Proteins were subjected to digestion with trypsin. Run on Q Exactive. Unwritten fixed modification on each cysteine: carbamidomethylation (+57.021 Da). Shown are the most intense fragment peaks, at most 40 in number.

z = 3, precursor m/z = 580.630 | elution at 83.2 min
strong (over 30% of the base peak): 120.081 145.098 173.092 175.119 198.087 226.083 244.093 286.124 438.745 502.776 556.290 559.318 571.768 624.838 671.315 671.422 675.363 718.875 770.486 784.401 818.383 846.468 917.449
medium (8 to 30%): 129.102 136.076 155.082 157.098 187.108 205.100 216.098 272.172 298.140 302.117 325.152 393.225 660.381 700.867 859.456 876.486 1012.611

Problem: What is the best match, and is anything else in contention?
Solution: {"ATMSTMLGAPGFFRPR": "very strong, 99%"}

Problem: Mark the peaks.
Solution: {"120.081": "F immonium", "718.875": "y13^2", "502.776": "y9^2", "559.318": "y10^2", "624.838": "y11^2", "438.745": "y7^2", "173.092": "b2", "175.119": "y1", "784.401": "y14^2", "675.363": "y12^2", "145.098": "a2", "286.124": "b3-H2O", "859.456": "y7-NH3", "272.172": "y2", "876.486": "y7", "155.082": "b2-H2O"}
Likely also present: QDVFDYFAR (2+, m/z 580.77): b2 244.093, y3 393.225, y4 556.290, y5 671.315, y6 818.383, y7 917.449